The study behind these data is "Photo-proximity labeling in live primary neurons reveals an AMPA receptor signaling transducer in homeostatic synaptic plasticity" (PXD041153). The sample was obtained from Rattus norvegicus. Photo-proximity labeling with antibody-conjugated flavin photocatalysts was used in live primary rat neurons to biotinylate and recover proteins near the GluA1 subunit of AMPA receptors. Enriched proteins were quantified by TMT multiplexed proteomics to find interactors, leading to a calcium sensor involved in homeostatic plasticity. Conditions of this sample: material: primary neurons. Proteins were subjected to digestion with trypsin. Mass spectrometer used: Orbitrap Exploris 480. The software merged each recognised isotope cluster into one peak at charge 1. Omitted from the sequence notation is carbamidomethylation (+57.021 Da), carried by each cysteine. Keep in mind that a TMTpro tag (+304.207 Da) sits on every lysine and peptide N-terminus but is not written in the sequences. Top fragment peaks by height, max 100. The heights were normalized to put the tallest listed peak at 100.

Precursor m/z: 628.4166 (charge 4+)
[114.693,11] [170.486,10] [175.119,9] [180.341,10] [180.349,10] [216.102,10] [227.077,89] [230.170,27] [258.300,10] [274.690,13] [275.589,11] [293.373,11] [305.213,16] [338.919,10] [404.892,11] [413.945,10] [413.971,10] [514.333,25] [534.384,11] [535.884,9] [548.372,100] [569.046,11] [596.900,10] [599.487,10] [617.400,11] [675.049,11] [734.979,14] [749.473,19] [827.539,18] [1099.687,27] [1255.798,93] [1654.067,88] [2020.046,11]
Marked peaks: {"y2 +PK": 548.372, "y2 2+": 274.690, "b5 3+": 514.333, "b6 +L": 1654.067, "b6 2+": 827.539, "b8 3+ +PV": 617.400, "intact tag": 305.213}
Possible identities:
#1 KLKEELPVIPK (prob. 0.98)
Modifications: only the fixed ones; Elemental formula: C93[13C]28H208N18[15N]8O28; Precursor error: +0.8 ppm; Bonds covered: 4 of 10; From protein: Coiled-coil domain-containing protein 86 (Ccdc86, Q5XIB5); Species: Rattus norvegicus